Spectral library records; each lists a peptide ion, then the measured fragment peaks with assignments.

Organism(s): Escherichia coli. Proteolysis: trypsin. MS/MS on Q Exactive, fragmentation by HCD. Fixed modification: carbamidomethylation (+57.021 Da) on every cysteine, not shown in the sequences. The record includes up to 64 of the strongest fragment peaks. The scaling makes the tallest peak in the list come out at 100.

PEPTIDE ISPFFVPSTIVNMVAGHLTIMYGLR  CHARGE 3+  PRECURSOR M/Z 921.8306
mz 197.128 intensity 5 [VP internal]
mz 201.123 intensity 6 [b2]
mz 215.139 intensity 5 [TI internal]
mz 217.133 intensity 68 [PF-CO internal]
mz 219.149 intensity 9
mz 245.128 intensity 100 [PF internal]
mz 264.109 intensity 5
mz 267.150 intensity 9 [FF-CO internal]
mz 268.129 intensity 28 [PST-H2O internal]
mz 280.165 intensity 5 [b3-H2O]
mz 284.160 intensity 5 [VPS internal]
mz 286.139 intensity 22 [PST internal]
mz 295.144 intensity 10 [FF internal]
mz 309.130 intensity 13
mz 314.151 intensity 5 [SPF-H2O internal]
mz 327.203 intensity 6 [IVN internal]
mz 332.160 intensity 18 [SPF internal]
mz 345.159 intensity 4 [VNM internal]
mz 345.225 intensity 8 [y3]
mz 364.203 intensity 6
mz 371.228 intensity 16
mz 381.212 intensity 13
mz 392.196 intensity 89 [PFF internal]
mz 399.223 intensity 22 [PSTI internal]
mz 451.232 intensity 7
mz 463.270 intensity 17
mz 470.298 intensity 8
mz 479.228 intensity 14 [SPFF internal]
mz 491.265 intensity 18 [y4-NH3]
mz 498.294 intensity 13 [PSTIV internal]
mz 508.287 intensity 8 [y4]
mz 550.302 intensity 6
mz 578.297 intensity 13
mz 592.313 intensity 8 [b5]
mz 595.311 intensity 6
mz 612.338 intensity 10 [PSTIVN internal]
mz 639.327 intensity 12 [y5]
mz 660.310 intensity 5
mz 667.378 intensity 5
mz 691.381 intensity 5 [b6]
mz 726.353 intensity 5
mz 743.377 intensity 11
mz 752.405 intensity 13 [y6]
mz 788.408 intensity 4 [y14++]
mz 788.914 intensity 6 [y14++ 13C]
mz 837.941 intensity 9 [y15++]
mz 853.459 intensity 22 [y7]
mz 865.477 intensity 5
mz 966.541 intensity 16 [y8]
mz 994.518 intensity 10
mz 1028.544 intensity 7 [y19-NH3++]
mz 1037.054 intensity 47 [y19++]
mz 1086.585 intensity 9 [y20++]
mz 1103.601 intensity 16 [y9]
mz 1107.596 intensity 7
mz 1160.620 intensity 47 [y10]
mz 1220.661 intensity 6
mz 1231.659 intensity 64 [y11]
mz 1330.727 intensity 37 [y12]
mz 1461.767 intensity 19 [y13]
mz 1558.789 intensity 4 [y14-NH3]
mz 1575.810 intensity 42 [y14]
mz 1674.880 intensity 25 [y15]
mz 2073.082 intensity 6 [y19]
ID confidence: 0.99

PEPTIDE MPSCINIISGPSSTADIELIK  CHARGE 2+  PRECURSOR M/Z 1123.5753
mz 175.119 intensity 10
mz 181.096 intensity 11
mz 200.139 intensity 11 [IN-CO internal]
mz 201.105 intensity 13 [a2]
mz 201.123 intensity 10 [IS internal]
mz 228.134 intensity 25 [IN internal]
mz 229.100 intensity 17 [b2]
mz 243.133 intensity 18 [IE internal]
mz 248.069 intensity 17 [SC internal]
mz 254.114 intensity 13
mz 260.197 intensity 22 [y2]
mz 316.131 intensity 22 [b3]
mz 327.111 intensity 28 [PSC-H2O internal]
mz 333.158 intensity 10
mz 341.218 intensity 26 [INI internal]
mz 345.122 intensity 48 [PSC internal]
mz 356.218 intensity 13 [IEL internal]
mz 367.198 intensity 29
mz 373.280 intensity 17 [y3]
mz 385.153 intensity 22
mz 388.163 intensity 17 [CIN internal]
mz 430.216 intensity 15
mz 448.168 intensity 16 [a4]
mz 458.151 intensity 11 [b4-H2O]
mz 458.208 intensity 55 [PSCI internal]
mz 470.244 intensity 10
mz 476.161 intensity 40 [b4]
mz 498.237 intensity 16
mz 501.249 intensity 11 [CINI internal]
mz 502.323 intensity 32 [y4]
mz 555.225 intensity 19
mz 559.234 intensity 21 [PSSTAD internal]
mz 561.252 intensity 30 [a5]
mz 572.250 intensity 46 [PSCIN internal]
mz 588.276 intensity 13
mz 589.246 intensity 28 [b5]
mz 615.407 intensity 40 [y5]
mz 616.254 intensity 12
mz 657.330 intensity 15
mz 668.310 intensity 14
mz 685.341 intensity 46
mz 686.269 intensity 15 [b6-NH3]
mz 703.289 intensity 72 [b6]
mz 730.442 intensity 17
mz 771.353 intensity 20
mz 788.378 intensity 29 [a7]
mz 798.363 intensity 22 [b7-H2O]
mz 799.349 intensity 20 [b7-NH3]
mz 801.485 intensity 13
mz 816.372 intensity 75 [b7]
mz 914.440 intensity 10
mz 927.400 intensity 10
mz 929.455 intensity 30 [b8]
mz 945.417 intensity 16
mz 1016.494 intensity 11 [b9]
mz 1040.487 intensity 13
mz 1058.503 intensity 25
mz 1171.585 intensity 13
mz 1173.635 intensity 37 [y11]
mz 1230.656 intensity 57 [y12]
mz 1317.688 intensity 100 [y13]
mz 1430.770 intensity 71 [y14]
mz 1543.853 intensity 15 [y15]
mz 1657.903 intensity 28 [y16]
ID confidence: 0.99